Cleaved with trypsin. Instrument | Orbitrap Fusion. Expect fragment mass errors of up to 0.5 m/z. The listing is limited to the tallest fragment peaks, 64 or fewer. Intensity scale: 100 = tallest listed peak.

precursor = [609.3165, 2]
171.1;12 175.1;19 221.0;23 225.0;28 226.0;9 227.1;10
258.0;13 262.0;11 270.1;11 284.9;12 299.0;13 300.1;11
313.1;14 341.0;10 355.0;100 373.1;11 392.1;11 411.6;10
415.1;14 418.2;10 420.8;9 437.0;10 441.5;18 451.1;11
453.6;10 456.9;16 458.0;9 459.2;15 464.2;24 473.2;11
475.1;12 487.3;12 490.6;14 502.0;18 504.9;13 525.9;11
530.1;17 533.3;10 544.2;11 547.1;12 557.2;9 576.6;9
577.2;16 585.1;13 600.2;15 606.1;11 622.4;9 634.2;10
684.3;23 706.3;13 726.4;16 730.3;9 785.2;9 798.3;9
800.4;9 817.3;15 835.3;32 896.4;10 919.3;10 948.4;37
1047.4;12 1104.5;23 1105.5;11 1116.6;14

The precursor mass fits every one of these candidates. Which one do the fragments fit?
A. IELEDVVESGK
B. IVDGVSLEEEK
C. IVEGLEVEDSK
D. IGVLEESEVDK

Which one? D, IGVLEESEVDK.

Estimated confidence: 0.99
Assignments: [(171.1, "b2"), (262.0, "y2"), (270.1, "b3"), (418.2, "y7++"), (473.2, "y4-NH3"), (577.2, "y5"), (600.2, "parent-H2O++"), (706.3, "y6"), (817.3, "y7-H2O"), (835.3, "y7"), (948.4, "y8"), (1047.4, "y9"), (1104.5, "y10"), (1105.5, "y10 iso1")]